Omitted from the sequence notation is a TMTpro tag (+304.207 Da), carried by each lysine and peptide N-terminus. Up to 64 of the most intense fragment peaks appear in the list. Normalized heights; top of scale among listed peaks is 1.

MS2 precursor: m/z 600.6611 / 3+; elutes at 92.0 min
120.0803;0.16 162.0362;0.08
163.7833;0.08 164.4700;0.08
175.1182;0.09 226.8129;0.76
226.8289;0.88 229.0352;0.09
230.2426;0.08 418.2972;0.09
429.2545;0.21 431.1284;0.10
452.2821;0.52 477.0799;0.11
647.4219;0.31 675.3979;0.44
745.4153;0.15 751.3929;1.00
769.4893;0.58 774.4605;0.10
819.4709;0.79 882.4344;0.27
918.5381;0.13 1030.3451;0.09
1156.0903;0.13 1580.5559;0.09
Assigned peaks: 175.1182 (y1), 647.4219 (y5), 819.4709 (y7), 918.5381 (y8), 452.2821 (b1), 751.3929 (b4), 882.4344 (b5), 745.4153 (y6-NH3), 120.0803 (imm F)
First choice: FPSDMVGDFVLLR
How sure: 99%
Molecular formula: C77[13C]7H131N17[15N]2O22S | Calculated monoisotopic mass: 1798.9612 Da | Precursor mass error: +0.1 ppm | Share of listed intensity explained: 46% | Protein's organism: Bdellovibrio bacteriovorus | Precursor neutral mass: 1798.961 Da

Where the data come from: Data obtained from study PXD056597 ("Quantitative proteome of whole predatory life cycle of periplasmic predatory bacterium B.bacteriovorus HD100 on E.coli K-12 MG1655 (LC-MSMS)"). Species of origin: Bdellovibrio bacteriovorus HD100. Experimental condition: strain: HD100 and K-12 MG1655; material: cell pellet; genotype: wild type; medium: Ca/HEPES buffer. Digest: trypsin. Instrument = Orbitrap Fusion Lumos.